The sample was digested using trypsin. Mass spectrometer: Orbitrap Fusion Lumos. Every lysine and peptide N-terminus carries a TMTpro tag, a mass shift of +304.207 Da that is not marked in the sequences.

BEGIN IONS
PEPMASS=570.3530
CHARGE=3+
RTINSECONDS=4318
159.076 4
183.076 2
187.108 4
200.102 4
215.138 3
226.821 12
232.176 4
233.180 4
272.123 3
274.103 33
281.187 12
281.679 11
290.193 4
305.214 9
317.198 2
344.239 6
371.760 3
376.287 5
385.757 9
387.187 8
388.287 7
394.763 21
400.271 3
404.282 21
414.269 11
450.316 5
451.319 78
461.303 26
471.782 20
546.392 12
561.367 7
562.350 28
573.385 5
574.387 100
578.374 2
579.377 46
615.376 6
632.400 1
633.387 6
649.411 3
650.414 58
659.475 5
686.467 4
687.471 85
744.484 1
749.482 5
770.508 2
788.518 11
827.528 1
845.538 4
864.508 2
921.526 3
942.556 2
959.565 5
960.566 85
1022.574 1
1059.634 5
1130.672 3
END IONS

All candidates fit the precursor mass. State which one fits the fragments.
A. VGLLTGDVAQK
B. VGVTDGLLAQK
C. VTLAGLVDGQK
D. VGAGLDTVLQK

A.

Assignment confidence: 99%
Marked peaks: y1 451.319, y2 579.377, y2++ 290.193, y3 650.414, y4 749.482, y5 864.508, y6 921.526, y7 1022.574, b1 404.282, b2 461.303, b3 574.387, b4 687.471, b5 788.518, b6 845.538, b7 960.566, b8 1059.634, b9 1130.672, y2-H2O 561.367, y2-NH3 562.350, y2-NH3++ 281.679, y3-H2O 632.400, y3-NH3 633.387, y3-NH3++ 317.198, b5-H2O 770.508, b6-H2O 827.528, b7-H2O 942.556, a1 376.287, a3 546.392, a4 659.475, int(TG) 159.076, int(AQ) 200.102, int(LT) 215.138, int(GDV) 272.123, int(TGD) 274.103, int(LTGD) 387.187, tag ion 305.214